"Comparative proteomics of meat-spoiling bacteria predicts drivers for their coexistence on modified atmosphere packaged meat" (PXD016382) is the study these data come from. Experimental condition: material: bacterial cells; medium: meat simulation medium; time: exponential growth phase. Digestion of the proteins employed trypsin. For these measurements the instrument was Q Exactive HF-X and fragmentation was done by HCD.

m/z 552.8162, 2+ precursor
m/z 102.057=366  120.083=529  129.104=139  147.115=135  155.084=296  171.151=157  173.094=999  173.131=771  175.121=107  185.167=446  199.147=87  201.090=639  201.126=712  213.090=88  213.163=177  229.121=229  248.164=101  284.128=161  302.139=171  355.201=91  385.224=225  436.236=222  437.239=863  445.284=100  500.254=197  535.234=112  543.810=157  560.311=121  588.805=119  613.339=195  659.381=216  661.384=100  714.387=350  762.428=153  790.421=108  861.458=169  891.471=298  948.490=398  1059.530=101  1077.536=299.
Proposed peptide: VLTMVDGGALK with an M+1 precursor (strong)
Formula: C48H86N12O15S
Theoretical neutral mass: 1102.6056 Da
Explained intensity: 24%
Order taken from the database: V1-L2, G7-L10
Marked peaks: 129.104 (y1-H2O), 147.115 (y1), 185.167 (a2), 213.163 (b2), 437.239 (y9-H2O^2), 445.284 (y5), 560.311 (y6), 659.381 (y7), 790.421 (y8), 891.471 (y9)